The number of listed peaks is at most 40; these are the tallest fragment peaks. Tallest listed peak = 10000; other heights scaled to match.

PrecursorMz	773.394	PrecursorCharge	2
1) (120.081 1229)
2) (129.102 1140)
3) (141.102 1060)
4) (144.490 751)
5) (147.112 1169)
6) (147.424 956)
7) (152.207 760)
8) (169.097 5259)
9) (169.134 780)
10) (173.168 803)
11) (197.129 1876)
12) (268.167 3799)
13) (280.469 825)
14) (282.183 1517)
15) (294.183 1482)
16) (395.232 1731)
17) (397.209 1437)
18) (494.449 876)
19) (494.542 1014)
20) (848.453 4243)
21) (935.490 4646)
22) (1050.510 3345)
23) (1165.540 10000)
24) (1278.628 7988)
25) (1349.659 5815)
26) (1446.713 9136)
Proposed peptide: VPALDDSPNLETFK
Est. probability: 99%
Modified residues: none
Calculated monoisotopic mass: 1544.7722 Da
Backbone bonds with an ion: 10 of 13
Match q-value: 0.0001
Protein's organism: Trichoplusia ni
Neutral mass: 1544.773 Da
Order not fixed by the main ion series: P8-E11
Explained peaks:
120.081	Imm-F
129.102	y1-H2O
141.102	internal PA-CO
147.112	y1
169.097	internal PA
169.134	a2
197.129	b2
268.167	b3
282.183	internal PAL
294.183	y2
395.232	y3
397.209	internal PALD
848.453	y7
935.490	y8
1050.510	y9
1165.540	y10
1278.628	y11
1349.659	y12
1446.713	y13

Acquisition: Organisms in this study: Spodoptera frugiperda and Trichoplusia ni. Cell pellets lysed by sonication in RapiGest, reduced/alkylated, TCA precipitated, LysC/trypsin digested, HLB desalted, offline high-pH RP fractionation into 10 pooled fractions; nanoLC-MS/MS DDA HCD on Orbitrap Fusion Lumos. Protease: trypsin. Processing: isotope clusters collapsed and converted to charge 1; other peaks left as measured.